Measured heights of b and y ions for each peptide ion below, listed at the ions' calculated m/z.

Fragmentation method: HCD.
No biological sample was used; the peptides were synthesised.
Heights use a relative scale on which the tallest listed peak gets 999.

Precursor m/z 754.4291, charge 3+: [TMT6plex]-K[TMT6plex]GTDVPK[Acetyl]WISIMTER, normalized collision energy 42
175.119 <140> = y1
304.162 <20> = y2
373.252 <30> = b3 2+
405.209 <30> = y3
430.766 <999> = b4 2+
480.300 <100> = b5 2+
528.826 <50> = b6 2+
536.250 <40> = y4
587.428 <30> = b1
613.879 <140> = b7 2+
649.334 <30> = y5
706.919 <20> = b8 2+
736.366 <140> = y6
849.450 <100> = y7
860.524 <230> = b4
959.593 <60> = b5
1035.529 <110> = y8
1205.635 <30> = y9
1226.751 <10> = b7
1302.688 <60> = y10
1401.756 <30> = y11

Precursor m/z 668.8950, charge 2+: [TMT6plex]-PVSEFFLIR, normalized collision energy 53
175.119 <999> = y1
288.203 <130> = y2
327.223 <40> = b1
401.287 <70> = y3
426.291 <320> = b2
513.323 <320> = b3
548.355 <50> = y4
642.366 <889> = b4
695.424 <80> = y5
789.434 <220> = b5
911.499 <20> = y7
936.503 <30> = b6
1010.567 <20> = y8

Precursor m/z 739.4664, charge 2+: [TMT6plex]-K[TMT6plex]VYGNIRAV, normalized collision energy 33
189.123 <20> = y2
345.224 <60> = y3
458.309 <60> = y4
510.816 <140> = b5 2+
567.358 <170> = b6 2+
572.352 <20> = y5
587.428 <270> = b1
629.373 <90> = y6
645.408 <999> = b7 2+
680.927 <300> = b8 2+
686.497 <110> = b2
792.436 <180> = y7
849.560 <70> = b3
891.505 <220> = y8
1020.624 <70> = b5
1133.708 <50> = b6

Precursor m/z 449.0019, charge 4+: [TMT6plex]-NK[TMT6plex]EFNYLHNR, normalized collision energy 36
175.119 <280> = y1
213.614 <140> = y3 2+
270.156 <30> = y4 2+
289.162 <160> = y2
344.213 <20> = b1
351.239 <160> = b2 2+
415.760 <599> = b3 2+
426.221 <629> = y3
489.295 <400> = b4 2+
539.305 <230> = y4
540.296 <60> = b9 3+
546.316 <999> = b5 2+
627.848 <180> = b6 2+
684.390 <20> = b7 2+
702.368 <80> = y5
816.411 <20> = y6
963.480 <10> = y7
1091.625 <10> = b5